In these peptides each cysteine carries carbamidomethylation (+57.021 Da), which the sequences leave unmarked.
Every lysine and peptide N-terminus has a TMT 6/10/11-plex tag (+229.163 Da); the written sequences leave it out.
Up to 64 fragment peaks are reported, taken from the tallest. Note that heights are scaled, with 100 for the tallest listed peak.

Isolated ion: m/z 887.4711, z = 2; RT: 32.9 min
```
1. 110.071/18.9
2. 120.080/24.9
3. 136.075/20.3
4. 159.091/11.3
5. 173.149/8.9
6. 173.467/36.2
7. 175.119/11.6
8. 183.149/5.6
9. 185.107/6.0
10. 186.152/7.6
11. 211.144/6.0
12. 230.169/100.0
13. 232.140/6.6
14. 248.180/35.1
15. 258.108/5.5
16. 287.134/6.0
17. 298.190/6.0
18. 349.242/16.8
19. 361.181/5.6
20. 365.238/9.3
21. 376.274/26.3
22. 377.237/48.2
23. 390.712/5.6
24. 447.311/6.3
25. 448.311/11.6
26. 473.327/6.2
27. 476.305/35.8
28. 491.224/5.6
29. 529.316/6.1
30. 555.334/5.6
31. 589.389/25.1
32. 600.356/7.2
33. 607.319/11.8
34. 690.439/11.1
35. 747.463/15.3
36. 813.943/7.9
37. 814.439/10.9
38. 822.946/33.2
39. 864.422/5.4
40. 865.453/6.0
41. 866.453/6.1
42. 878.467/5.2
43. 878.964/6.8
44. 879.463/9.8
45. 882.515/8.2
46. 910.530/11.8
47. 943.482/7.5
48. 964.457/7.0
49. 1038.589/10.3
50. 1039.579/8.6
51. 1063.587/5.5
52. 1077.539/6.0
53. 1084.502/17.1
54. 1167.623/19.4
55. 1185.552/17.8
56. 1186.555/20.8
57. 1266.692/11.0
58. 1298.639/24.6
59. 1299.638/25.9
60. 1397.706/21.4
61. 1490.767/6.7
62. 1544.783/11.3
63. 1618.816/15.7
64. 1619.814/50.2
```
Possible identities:
  FVLTGYQEVFGRE, 0.99
Modifications: only the fixed ones; Molecular formula: C80[13C]4H125N18[15N]O23; Theoretical neutral mass: 1772.9300 Da; Precursor error: -1.3 ppm; Explained intensity: 58%; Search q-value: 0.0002; Source protein: alcohol dehydrogenase (NADP(+)) (CTHT_0021230, G0S8C3); Residues: 495-507; Taxon: Chaetomium thermophilum; Measured neutral mass: 1772.928 Da; Residues the ladder does not order: G11-R12
Ions assigned:
ion	m/z
y3	361.181
y5	607.319
y7	864.422
y9	1084.502
y10	1185.552
y11	1298.639
y12	1397.706
b1	377.237
b2	476.305
b3	589.389
b4	690.439
b5	747.463
b6	910.530
b7	1038.589
b8	1167.623
b9	1266.692
b12²⁺	813.943
y2-NH3	287.134
y4-NH3	491.224
a1	349.242
a2	448.311
prec-H2O²⁺	878.467
prec-NH3²⁺	878.964
int QE	258.108
immonium F	120.080
immonium Y	136.075
cleaved tag	230.169
b12²⁺ M+1	814.439
prec-NH3²⁺ M+1	879.463
y10 M+1	1186.555
y11 M+1	1299.638

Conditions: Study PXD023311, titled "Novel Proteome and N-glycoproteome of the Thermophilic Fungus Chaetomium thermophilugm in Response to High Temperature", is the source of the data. The biological material was derived from Thermochaetoides thermophila. Recorded for this sample: strain: CGMCC 3.17990; material: mycelium; medium: CCM medium; time: 3 days growth; temperature: 30, 50 and 55 °C mixed in one TMT set; fraction: 14. The proteins were cleaved with trypsin. MS instrument: Q Exactive Plus | fragmentation: HCD.